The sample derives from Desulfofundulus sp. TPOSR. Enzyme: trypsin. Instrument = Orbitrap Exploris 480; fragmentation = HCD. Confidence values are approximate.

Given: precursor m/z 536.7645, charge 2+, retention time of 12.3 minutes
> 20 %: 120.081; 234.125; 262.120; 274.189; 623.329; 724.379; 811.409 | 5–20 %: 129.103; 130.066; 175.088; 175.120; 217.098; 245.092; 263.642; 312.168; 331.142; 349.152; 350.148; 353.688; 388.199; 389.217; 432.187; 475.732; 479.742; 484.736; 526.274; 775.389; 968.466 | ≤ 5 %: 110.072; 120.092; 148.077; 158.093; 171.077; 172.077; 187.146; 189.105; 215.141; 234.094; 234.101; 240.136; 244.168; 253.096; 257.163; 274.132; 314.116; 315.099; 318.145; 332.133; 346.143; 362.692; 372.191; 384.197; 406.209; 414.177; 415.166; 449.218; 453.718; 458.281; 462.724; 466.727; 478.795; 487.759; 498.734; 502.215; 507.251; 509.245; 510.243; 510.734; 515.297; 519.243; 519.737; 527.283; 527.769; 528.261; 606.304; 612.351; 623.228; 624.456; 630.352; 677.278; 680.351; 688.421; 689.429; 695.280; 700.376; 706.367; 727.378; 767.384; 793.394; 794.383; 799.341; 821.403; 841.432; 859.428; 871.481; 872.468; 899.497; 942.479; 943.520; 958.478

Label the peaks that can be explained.
811.409: y7 | 623.329: y5 | 234.125: a2 | 274.189: y2 | 262.120: b2 | 120.081: imm(F) | 724.379: y6 | 312.168: y5++ | 331.142: b3-H2O | 175.120: y1 | 350.148: internal-PHD | 479.742: y8++ | 526.274: y4 | 349.152: b3 | 389.217: y3 | 245.092: b2-NH3 | 263.642: y4++ | 353.688: y6-H2O++ | 432.187: b4-H2O | 606.304: y5-NH3 | 793.394: y7-H2O | 794.383: y7-NH3 | 958.478: y8 | 362.692: y6++ | 799.341: b7 | 406.209: y7++ | 110.072: imm(H) | 257.163: y2-NH3 | 706.367: y6-H2O | 509.245: y4-NH3 | 253.096: internal-HD | 449.218: internal-PHDV | 158.093: y1-NH3 | 372.191: y3-NH3

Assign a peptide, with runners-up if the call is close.
NFSTPHDVR (prob. 99%)

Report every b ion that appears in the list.
b2, b3 and b7.

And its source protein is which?
RNA polymerase, sigma 54 subunit, RpoN/SigL (SAMN02745219_00589, A0A1M6C491, Desulfofundulus thermosubterraneus), residues 255 to 263.